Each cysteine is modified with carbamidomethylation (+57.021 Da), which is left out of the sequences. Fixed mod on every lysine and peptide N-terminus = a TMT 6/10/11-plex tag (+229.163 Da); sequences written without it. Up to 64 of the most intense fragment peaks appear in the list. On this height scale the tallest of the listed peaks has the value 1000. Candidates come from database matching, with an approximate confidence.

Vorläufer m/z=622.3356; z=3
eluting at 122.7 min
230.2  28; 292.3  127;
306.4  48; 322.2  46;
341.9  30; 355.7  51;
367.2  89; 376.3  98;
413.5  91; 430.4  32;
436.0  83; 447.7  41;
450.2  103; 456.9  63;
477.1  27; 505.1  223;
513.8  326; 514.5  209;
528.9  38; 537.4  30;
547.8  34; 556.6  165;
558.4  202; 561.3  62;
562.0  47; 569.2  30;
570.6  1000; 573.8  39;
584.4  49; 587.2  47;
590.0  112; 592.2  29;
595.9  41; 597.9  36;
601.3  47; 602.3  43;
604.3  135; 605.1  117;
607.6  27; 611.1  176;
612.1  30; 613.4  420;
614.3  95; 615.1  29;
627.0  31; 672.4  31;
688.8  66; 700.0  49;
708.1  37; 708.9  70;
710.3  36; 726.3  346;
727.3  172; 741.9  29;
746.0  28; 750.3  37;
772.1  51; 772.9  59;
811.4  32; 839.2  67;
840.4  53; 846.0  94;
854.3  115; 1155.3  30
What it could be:
* HPFVDSNLLYQFR - 0.99
Modified residues: only the fixed ones; Calculated mass: 1863.9835 Da; Precursor error: +0.8 ppm; Matched intensity: 54%; Bond coverage: 11 of 12; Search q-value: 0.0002; Organism: Homo sapiens; Order taken from the database: P2-F3
Explained peaks: 322.2: y2; 450.2: y3; 613.4: y4; 726.3: y5; 477.1: y7^2; 367.2: b1; 611.1: b3; 710.3: b4; 413.5: b5^2; 456.9: b6^2; 513.8: b7^2; 570.6: b8^2; 627.0: b9^2; 846.0: b12^2; 505.1: b7-NH3^2 or b7-H2O^2; 612.1: b3+i; 614.3: y4+i; 727.3: y5+i

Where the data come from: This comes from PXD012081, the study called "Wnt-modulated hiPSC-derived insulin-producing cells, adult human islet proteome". Sample origin: Homo sapiens. The sample: run type: fraction series; material: hiPSC-derived pancreatic endocrine cells and adult pancreatic islets (mixed in TMT pool); extract: basic pH reversed-phase peptide fraction. Proteolysis: trypsin. Setup: Orbitrap Fusion, CID. The fragment scans are low resolution (about ±0.5 m/z).